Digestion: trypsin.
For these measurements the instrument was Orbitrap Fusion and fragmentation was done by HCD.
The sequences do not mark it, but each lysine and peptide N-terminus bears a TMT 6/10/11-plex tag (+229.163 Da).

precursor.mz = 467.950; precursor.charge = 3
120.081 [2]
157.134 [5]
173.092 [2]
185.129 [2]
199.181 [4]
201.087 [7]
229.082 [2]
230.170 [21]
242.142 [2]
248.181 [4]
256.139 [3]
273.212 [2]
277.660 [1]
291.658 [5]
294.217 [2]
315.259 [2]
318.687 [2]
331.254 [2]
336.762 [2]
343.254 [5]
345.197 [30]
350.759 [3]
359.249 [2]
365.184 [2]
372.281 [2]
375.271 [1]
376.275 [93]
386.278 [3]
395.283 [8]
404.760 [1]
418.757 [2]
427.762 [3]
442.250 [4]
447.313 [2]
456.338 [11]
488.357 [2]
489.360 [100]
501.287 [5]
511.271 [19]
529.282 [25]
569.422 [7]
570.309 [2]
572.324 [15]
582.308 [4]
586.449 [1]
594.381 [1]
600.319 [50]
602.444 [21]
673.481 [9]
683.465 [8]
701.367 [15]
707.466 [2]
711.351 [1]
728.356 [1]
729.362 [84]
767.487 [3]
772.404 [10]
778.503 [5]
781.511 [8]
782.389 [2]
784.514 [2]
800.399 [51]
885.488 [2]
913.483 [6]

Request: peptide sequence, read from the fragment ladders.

With m/z 467.950 and charge 3+, the precursor has a neutral mass of 1400.828 Da.

Series: y; read from: C-terminus; start: water plus a proton (19.018):
y1 376.275: +357.257 = K(+229.16)
y2 489.360: +113.085 = L/I
y3 602.444: +113.084 = L/I
y4 673.481: +71.037 = A
Going from the last y ion to the whole peptide (MH+): 728.35 = a gap that this step does not resolve

b series, N-terminal residue first, counted from a proton (1.007):
b1 345.197: +344.190 = D with the terminal +229.16
b2 442.250: +97.053 = P
b3 529.282: +87.032 = S
b4 600.319: +71.037 = A
b5 729.362: +129.043 = E
b6 800.399: +71.037 = A
b7 913.483: +113.084 = L/I
Going from the last b ion to the whole peptide (MH+ minus water): 470.34 = a mass that would fit K(+229.16) + L/I

We match the spectrum to DPSAEALLK, calculated mass 1400.828 Da. The ladders do not distinguish L from I.

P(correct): 0.99
Assigned peaks: AL-CO internal 157.134, AE-CO internal 173.092, AL internal 185.129, AE internal 201.087, intact tag 230.170, b1 345.197, y1-NH3 359.249, y1 376.275, b2 442.250, y2 489.360, a3 501.287, b3-H2O 511.271, b3 529.282, a4 572.324, b4-H2O 582.308, b4 600.319, y3 602.444, y4 673.481, a5 701.367, b5-H2O 711.351, b5 729.362, a6 772.404, b6-H2O 782.389, y5-H2O 784.514, b6 800.399, a7 885.488, b7 913.483